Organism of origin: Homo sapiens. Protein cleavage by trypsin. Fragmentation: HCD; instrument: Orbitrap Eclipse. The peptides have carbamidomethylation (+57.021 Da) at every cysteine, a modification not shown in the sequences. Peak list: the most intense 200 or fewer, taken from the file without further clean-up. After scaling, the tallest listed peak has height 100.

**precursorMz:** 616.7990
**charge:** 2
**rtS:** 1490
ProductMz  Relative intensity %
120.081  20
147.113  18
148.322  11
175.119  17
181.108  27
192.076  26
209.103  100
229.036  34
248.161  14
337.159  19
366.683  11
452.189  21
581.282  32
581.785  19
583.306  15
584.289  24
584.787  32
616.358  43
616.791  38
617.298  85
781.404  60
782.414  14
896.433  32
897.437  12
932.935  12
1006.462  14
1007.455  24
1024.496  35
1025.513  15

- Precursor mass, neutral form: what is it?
  The value is 1231.583 Da, the product of (m/z − 1.00728) and 2.

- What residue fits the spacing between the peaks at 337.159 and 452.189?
  The separation is 115.030, consistent with aspartate (D) at residue mass 115.027.

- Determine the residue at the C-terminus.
  K (lysine).

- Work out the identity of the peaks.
  y1 +K (147.11), y2 +T (248.16), y5 +STF (583.31), y7 +PT (781.40), y8 +D (896.43), y9 +Q (1024.50), y10²⁺ +H (581.28), b2 +AH (209.10), b3 +Q (337.16), b4 +D (452.19), y9-NH3 (1007.46), a2 (181.11), imm. F (120.08), y10²⁺ M+1 (581.79), y7 M+1 (782.41), y8 M+1 (897.44)

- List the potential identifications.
  AHQDPTSTFTK
Confidence: 0.99

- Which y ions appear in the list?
  y1, y2, y5, y7, y8, y9 and y10.